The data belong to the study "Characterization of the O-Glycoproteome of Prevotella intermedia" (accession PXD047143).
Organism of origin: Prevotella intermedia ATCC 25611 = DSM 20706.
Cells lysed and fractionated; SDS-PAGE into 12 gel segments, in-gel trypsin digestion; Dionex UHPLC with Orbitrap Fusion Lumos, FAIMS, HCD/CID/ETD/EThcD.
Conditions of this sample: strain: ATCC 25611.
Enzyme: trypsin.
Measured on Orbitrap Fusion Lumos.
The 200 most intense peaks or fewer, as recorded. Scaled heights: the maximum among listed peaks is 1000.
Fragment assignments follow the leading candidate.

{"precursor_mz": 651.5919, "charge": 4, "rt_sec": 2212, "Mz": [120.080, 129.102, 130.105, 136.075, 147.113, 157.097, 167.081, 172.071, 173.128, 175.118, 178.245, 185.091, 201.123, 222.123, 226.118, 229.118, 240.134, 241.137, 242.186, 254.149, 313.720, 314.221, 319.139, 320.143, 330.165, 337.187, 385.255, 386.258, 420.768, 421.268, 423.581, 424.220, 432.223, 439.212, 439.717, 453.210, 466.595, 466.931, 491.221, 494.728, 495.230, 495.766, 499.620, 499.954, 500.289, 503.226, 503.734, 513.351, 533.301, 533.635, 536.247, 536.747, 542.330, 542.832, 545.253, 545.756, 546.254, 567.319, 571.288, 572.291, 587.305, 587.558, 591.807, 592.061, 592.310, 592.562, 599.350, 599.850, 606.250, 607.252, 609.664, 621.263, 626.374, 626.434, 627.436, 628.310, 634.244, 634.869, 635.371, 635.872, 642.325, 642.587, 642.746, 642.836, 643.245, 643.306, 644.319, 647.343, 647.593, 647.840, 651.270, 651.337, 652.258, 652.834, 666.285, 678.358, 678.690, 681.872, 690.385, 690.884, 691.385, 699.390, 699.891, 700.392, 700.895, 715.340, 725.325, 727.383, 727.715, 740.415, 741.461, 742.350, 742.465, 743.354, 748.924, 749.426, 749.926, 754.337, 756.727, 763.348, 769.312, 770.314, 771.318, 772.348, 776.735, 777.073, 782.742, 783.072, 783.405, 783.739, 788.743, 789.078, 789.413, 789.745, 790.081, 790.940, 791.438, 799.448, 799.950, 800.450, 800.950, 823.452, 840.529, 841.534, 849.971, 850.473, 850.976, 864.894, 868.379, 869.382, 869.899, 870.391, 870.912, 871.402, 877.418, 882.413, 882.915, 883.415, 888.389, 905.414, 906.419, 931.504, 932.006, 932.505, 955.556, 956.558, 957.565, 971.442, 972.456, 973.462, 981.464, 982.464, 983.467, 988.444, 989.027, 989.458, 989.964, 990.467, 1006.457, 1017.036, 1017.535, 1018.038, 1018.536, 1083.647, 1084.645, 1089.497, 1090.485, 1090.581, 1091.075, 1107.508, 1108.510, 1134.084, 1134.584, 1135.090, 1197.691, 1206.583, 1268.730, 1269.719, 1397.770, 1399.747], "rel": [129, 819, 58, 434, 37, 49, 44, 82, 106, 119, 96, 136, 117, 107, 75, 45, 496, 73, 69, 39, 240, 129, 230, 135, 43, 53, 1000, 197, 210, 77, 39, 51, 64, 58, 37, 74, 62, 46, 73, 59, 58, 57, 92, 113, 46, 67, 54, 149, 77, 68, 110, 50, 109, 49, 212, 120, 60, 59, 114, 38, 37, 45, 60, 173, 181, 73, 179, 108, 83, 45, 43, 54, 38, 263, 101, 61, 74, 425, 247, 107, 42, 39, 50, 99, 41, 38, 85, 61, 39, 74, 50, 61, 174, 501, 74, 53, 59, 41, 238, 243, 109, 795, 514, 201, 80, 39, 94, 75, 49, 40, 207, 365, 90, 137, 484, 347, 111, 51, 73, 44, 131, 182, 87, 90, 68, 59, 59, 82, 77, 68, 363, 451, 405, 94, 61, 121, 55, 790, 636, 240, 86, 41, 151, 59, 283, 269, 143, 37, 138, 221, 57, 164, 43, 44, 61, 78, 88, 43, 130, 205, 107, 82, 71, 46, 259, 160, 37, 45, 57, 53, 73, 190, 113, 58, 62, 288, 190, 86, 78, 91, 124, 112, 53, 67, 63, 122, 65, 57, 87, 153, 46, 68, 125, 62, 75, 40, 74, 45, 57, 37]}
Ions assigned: 175.118 is y1; 385.255 is y3; 513.351 is y4; 626.434 is y5; 313.720 is y5++; 741.461 is y6; 840.529 is y7; 420.768 is y7++; 955.556 is y8; 1083.647 is y9; 542.330 is y9++; 1197.691 is y10; 599.350 is y10++; 1268.730 is y11; 634.869 is y11++; 423.581 is y11+++; 1397.770 is y12; 699.390 is y12++; 466.595 is y12+++; 748.924 is y13++; 499.620 is y13+++; 799.448 is y14++; 533.301 is y14+++; 849.971 is y15++; 931.504 is y16++; 1017.036 is y18++; 678.358 is y18+++; 727.383 is y19+++; 1134.084 is y20++; 788.743 is y21+++; 591.807 is y21++++; 240.134 is b2; 337.187 is b3; 424.220 is b4; 571.288 is b5; 628.310 is b6; 742.350 is b7; 905.414 is b8; 453.210 is b8++; 1006.457 is b9; 503.734 is b9++; 1107.508 is b10; 1206.583 is b11; 882.413 is b16++; 989.458 is b18++; 690.385 is y12-H2O++; 740.415 is y13-NH3++; 790.940 is y14-NH3++; 222.123 is b2-H2O; 725.325 is b7-NH3; 888.389 is b8-NH3; 988.444 is b9-H2O; 494.728 is b9-H2O++; 1089.497 is b10-H2O; 1090.485 is b10-NH3; 545.253 is b10-H2O++; 877.418 is a8; 157.097 is internal PS-CO; 167.081 is internal PS-H2O; 172.071 is internal GN; 173.128 is internal TV-CO; 185.091 is internal PS; 201.123 is internal TV; 229.118 is internal VE; 242.186 is internal LK; 319.139 is internal FGN; 330.165 is internal TVE; 503.226 is internal PSFGN; 666.285 is internal PSFGNY; 120.080 is imm. F; 136.075 is imm. Y; 241.137 is b2 isotope; 314.221 is y5++ isotope; 386.258 is y3 isotope; 421.268 is y7++ isotope; 466.931 is y12+++ isotope; 495.230 is b9-H2O++ isotope; 499.954 is y13+++ isotope; 500.289 is y13+++ 2nd isotope; 533.635 is y14+++ isotope; 542.832 is y9++ isotope; 545.756 is b10-H2O++ isotope; 546.254 is b10-H2O++ 2nd isotope; 572.291 is b5 isotope; 599.850 is y10++ isotope; 627.436 is y5 isotope; 635.371 is y11++ isotope; 635.872 is y11++ 2nd isotope; 678.690 is y18+++ isotope; 690.884 is y12-H2O++ isotope; 691.385 is y12-H2O++ 2nd isotope; 699.891 is y12++ isotope; 700.392 is y12++ 2nd isotope; 700.895 is y12++ 3rd isotope; 727.715 is y19+++ isotope; 742.465 is y6 isotope; 743.354 is b7 isotope; 749.426 is y13++ isotope; 749.926 is y13++ 2nd isotope; 789.078 is y21+++ isotope; 789.413 is y21+++ 2nd isotope; 789.745 is y21+++ 3rd isotope; 791.438 is y14-NH3++ isotope; 799.950 is y14++ isotope; 800.450 is y14++ 2nd isotope; 800.950 is y14++ 3rd isotope; 841.534 is y7 isotope; 850.473 is y15++ isotope; 850.976 is y15++ 2nd isotope; 882.915 is b16++ isotope; 883.415 is b16++ 2nd isotope; 906.419 is b8 isotope; 932.006 is y16++ isotope; 932.505 is y16++ 2nd isotope; 956.558 is y8 isotope; 957.565 is y8 2nd isotope; 989.964 is b18++ isotope; 990.467 is b18++ 2nd isotope; 1017.535 is y18++ isotope; 1018.038 is y18++ 2nd isotope; 1018.536 is y18++ 3rd isotope; 1084.645 is y9 isotope; 1108.510 is b10 isotope; 1134.584 is y20++ isotope; 1135.090 is y20++ 2nd isotope
Putative peptide: (-18.01)-EKPSFGNYTTVEANKDVDLKPLR
How sure: 0.30
Not ruled out: something else (prob. 0.70)
Measured neutral mass: 2602.338 Da